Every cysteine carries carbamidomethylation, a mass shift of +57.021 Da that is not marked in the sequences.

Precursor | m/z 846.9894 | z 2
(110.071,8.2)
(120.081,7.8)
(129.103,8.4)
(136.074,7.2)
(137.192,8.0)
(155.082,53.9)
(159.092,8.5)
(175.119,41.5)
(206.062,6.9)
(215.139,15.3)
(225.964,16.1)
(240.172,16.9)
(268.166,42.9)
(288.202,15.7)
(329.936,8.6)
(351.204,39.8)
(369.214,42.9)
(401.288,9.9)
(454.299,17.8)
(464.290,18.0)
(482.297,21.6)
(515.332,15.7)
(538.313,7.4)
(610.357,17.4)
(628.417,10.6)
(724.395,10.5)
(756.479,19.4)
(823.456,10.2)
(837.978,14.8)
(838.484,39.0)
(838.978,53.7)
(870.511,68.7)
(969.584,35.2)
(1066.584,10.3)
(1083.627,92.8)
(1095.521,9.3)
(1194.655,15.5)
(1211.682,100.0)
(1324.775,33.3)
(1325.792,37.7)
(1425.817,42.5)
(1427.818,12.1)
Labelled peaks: 175.119 y1 | 288.202 y2 | 401.288 y3 | 515.332 y4 | 628.417 y5 | 756.479 y6 | 870.511 y7 | 969.584 y8 | 1083.627 y9 | 1211.682 y10 | 1324.775 y11 | 1425.817 y12 | 155.082 b2 | 268.166 b3 | 369.214 b4 | 482.297 b5 | 610.357 b6 | 724.395 b7 | 823.456 b8 | 1194.655 y10-NH3 | 351.204 b4-H2O | 464.290 b5-H2O | 240.172 a3 | 837.978 p-H2O++ | 838.484 p-NH3++ | 215.139 int IT | 838.978 p-NH3++ M+1
Match: PGITLQNVNQLNLLR - confident, 99%
Monoisotopic mass: 1691.9683 Da | Error: -2.4 ppm | Share of listed intensity explained: 84% | Bonds covered: 13 of 14 | Precursor neutral mass: 1691.964 Da | Cleavage: one end was not made by the enzyme

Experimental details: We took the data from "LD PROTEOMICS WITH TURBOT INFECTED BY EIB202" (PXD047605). Sampled organism(s): Scophthalmus maximus. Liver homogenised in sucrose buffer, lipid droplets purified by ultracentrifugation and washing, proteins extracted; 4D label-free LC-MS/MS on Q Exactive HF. The sample: material: liver lipid droplets; time: 48 hours post-injection; treatment: PBS injection (control). Peptides were produced with trypsin as the protease. MS/MS on Q Exactive HF, fragmentation by HCD.